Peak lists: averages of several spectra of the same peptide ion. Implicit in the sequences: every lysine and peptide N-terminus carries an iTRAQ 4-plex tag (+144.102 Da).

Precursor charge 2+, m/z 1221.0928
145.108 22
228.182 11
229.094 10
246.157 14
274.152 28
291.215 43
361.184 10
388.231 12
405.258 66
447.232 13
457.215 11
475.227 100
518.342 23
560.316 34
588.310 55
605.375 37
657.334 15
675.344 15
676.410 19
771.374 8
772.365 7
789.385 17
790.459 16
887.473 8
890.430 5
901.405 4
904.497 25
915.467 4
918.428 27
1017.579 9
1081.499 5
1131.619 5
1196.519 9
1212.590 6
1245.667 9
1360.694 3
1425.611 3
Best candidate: ESNISNEYDNNINNASINK - 0.99
Cleavages seen: 18 of 18
Peak annotations: 291.22 (y1), 405.26 (y2), 518.34 (y3), 605.38 (y4), 676.41 (y5), 790.46 (y6), 904.50 (y7), 1017.58 (y8), 1131.62 (y9), 1245.67 (y10), 1360.69 (y11), 274.15 (b1), 361.18 (b2), 475.23 (b3), 588.31 (b4), 675.34 (b5), 789.39 (b6), 918.43 (b7), 1081.50 (b8), 1196.52 (b9), 388.23 (y2-NH3), 887.47 (y7-NH3), 457.22 (b3-H2O), 657.33 (b5-H2O), 771.37 (b6-H2O), 772.37 (b6-NH3), 901.41 (b7-NH3), 246.16 (a1), 447.23 (a3), 560.32 (a4), 890.43 (a7), 1212.59 (prec-NH3++), 229.09 (NN internal), 145.11 (cleaved tag)

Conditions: Organism of origin: Plasmodium falciparum. Fragmentation: HCD.